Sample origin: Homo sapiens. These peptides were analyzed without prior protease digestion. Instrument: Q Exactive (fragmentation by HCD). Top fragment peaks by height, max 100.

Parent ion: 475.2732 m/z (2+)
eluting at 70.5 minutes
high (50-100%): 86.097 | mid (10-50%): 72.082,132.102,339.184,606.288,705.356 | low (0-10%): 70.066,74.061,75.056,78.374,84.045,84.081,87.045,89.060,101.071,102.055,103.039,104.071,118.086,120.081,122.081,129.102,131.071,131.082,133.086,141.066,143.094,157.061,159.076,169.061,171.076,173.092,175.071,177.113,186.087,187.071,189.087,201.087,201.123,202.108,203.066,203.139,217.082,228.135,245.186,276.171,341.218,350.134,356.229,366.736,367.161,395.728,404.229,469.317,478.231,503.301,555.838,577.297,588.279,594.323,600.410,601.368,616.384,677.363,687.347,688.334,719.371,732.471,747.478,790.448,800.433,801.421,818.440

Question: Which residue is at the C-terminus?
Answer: Leucine or isoleucine, i.e. L/I.

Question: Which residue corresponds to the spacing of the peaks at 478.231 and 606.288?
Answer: The gap equals 128.057 and corresponds to glutamine (Q), which has a residue mass of 128.059.

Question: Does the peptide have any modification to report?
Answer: Modifications to report: none.

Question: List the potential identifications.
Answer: SDFKQVLL 0.98

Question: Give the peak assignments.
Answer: imm. V at 72.08, imm. Q-NH3 at 84.05, imm. K-NH3 at 84.08, imm. L/I at 86.10, imm. Q at 101.07, imm. F at 120.08, y1 at 132.10, a2 at 175.07, b2 at 203.07, int QV at 228.14, y2 at 245.19, int FK at 276.17, int QVL at 341.22, b3 at 350.13, int KQV at 356.23, int FKQ at 404.23, int KQVL at 469.32, b4 at 478.23, int FKQV at 503.30, b5-H2O at 588.28, y5 at 600.41, b5 at 606.29, a6 at 677.36, b6-H2O at 687.35, b6-NH3 at 688.33, b6 at 705.36, y6 at 747.48, a7 at 790.45, b7-H2O at 800.43, b7-NH3 at 801.42, b7 at 818.44

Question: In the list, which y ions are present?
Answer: y1, y2, y5 and y6.

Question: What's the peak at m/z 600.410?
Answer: The peak at m/z 600.410 comes from y5, that is, the last 5 residues (KQVLL), charge 1+.

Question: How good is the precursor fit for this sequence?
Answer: Compared with the calculated m/z (475.2713), the error amounts to +4.0 ppm.